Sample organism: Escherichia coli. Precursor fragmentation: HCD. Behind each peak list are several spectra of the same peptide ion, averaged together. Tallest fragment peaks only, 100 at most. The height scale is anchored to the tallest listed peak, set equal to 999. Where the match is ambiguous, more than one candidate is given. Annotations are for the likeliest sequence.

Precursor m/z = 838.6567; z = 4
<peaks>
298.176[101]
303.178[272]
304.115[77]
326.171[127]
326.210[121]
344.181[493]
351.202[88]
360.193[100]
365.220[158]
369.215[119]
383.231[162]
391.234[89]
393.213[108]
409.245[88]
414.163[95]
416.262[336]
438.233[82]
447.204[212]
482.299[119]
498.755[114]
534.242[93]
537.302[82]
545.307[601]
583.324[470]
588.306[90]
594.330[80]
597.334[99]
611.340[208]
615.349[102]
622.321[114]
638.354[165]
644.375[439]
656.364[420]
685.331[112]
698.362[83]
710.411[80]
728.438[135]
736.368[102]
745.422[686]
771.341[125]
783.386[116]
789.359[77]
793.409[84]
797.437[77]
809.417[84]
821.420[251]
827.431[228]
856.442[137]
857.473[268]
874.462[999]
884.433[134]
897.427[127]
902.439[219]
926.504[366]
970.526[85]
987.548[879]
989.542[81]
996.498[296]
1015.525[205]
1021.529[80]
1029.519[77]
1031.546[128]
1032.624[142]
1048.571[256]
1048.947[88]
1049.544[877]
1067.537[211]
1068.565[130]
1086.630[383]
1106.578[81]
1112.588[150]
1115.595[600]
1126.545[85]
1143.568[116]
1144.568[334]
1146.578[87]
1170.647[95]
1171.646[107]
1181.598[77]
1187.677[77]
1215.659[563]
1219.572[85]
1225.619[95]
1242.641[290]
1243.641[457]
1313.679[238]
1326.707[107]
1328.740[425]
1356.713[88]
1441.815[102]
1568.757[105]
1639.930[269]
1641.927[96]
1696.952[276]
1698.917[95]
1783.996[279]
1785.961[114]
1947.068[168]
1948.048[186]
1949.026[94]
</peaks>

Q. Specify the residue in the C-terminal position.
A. R, that is, arginine.

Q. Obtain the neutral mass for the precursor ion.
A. Multiplying (m/z − 1.00728) by 4 gives a neutral mass of 3350.598 Da.

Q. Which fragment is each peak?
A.
874.462,y(7)+
987.548,y(8)+
745.422,y(6)+
545.307,y(4)+
1115.595,y(19)++
1215.659,y(10)+
344.181,LET internal
644.375,y(5)+
1328.740,y(11)+
656.364,y(11)-NH3++
1086.630,y(9)+
416.262,y(3)+
1783.996,y(16)+
1696.952,y(15)+
303.178,y(2)+
1639.930,y(14)+
447.204,PWY internal
1948.048,y(17)+ isotope
1947.068,y(17)+
326.171,LET-H2O internal
369.215,GPTL internal
1441.815,y(12)+
1949.026,y(17)+ 2nd isotope
534.242,PWYS internal
970.526,y(8)-NH3+
1106.578,y(19)-H2O++
304.115,SES internal

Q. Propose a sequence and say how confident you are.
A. GDNVASQSESM[Oxidation]PWYSGPTLLEVLETVEIQR (95%)

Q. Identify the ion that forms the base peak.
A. The ion observed at m/z 874.462 is y(7)+. It represents the last 7 residues (ETVEIQR), charge 1+.